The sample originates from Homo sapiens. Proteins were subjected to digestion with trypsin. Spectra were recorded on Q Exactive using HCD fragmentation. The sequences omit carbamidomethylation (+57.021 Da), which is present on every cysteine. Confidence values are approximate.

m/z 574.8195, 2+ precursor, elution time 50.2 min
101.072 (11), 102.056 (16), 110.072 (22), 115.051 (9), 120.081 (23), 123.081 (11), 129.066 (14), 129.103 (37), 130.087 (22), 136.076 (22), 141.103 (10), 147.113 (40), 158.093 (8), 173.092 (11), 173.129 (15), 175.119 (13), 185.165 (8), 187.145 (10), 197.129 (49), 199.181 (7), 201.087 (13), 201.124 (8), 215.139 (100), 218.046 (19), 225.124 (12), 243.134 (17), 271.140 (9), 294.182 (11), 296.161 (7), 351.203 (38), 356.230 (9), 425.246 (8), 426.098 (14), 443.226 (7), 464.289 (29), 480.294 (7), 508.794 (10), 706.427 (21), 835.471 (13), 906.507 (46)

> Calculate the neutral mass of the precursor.
M = (m/z − 1.00728) × 2 = 1147.624 Da.

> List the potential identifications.
- EIAEK(+114.04)LGFK (99%)

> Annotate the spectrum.
y1 147.113, y2 294.182, y3 351.203, y4 464.289, y5 706.427, y6 835.471, y7 906.507, b2 243.134, y1-H2O 129.103, y1-NH3 130.087, b2-H2O 225.124, b3-H2O 296.161, a1 102.056, a2 215.139, internal AE-CO 173.092, internal AE 201.087, internal K(+114.04)L 356.230, internal AEK(+114.04) 443.226, immonium F 120.081

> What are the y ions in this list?
y1, y2, y3, y4, y5, y6 and y7.

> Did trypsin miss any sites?
Zero.

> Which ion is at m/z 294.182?
m/z 294.182 is labelled y2, which refers to the last 2 residues (FK), charge 1+.

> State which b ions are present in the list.
b2.